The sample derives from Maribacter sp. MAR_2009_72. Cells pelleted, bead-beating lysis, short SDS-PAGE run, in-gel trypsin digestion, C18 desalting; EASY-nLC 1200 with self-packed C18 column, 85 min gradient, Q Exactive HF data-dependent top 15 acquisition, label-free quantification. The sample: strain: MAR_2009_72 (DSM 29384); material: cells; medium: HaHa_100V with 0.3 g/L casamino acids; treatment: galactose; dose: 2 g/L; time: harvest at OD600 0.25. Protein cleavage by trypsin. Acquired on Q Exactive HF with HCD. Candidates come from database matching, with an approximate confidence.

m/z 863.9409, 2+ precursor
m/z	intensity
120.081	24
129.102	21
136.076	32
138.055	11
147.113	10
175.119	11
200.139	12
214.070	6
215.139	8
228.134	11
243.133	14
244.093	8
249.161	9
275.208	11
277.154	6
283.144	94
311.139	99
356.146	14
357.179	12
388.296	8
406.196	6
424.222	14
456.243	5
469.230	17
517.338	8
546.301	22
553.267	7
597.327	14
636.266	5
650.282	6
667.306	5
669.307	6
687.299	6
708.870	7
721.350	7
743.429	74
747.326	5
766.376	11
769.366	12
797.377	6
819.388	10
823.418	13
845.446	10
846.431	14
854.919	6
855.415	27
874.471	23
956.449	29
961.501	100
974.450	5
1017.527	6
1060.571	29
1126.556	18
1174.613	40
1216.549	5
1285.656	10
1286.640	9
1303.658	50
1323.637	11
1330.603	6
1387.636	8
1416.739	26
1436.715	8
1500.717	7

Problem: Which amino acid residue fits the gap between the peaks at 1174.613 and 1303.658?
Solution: Difference 129.045, in line with glutamate (E) (residue mass 129.043).

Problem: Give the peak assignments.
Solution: {"y1 +K": 147.113, "y2 +K": 275.208, "y4 +EL": 517.338, "y6 +PE": 743.429, "y7 +M": 874.471, "y8 +S": 961.501, "y9 +V": 1060.571, "y10 +N": 1174.613, "y11 +E": 1303.658, "y12 +I": 1416.739, "y12²⁺": 708.870, "b2 +FY": 311.139, "b3 +I": 424.222, "b4 +E": 553.267, "b5 +N": 667.306, "b6 +V": 766.376, "y1-H2O": 129.102, "y11-H2O": 1285.656, "y11-NH3": 1286.640, "b5-NH3": 650.282, "a2": 283.144, "internal-IE-CO": 215.139, "internal-IE": 243.133, "internal-EN": 244.093, "internal-YI-CO": 249.161, "internal-YI": 277.154, "internal-PEE": 356.146, "internal-IEN": 357.179, "internal-YIE": 406.196, "internal-IENV": 456.243, "internal-PEEL": 469.230, "internal-PEELK": 597.327, "F immonium": 120.081, "Y immonium": 136.076}

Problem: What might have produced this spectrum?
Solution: FYIENVSMPEELKK, confident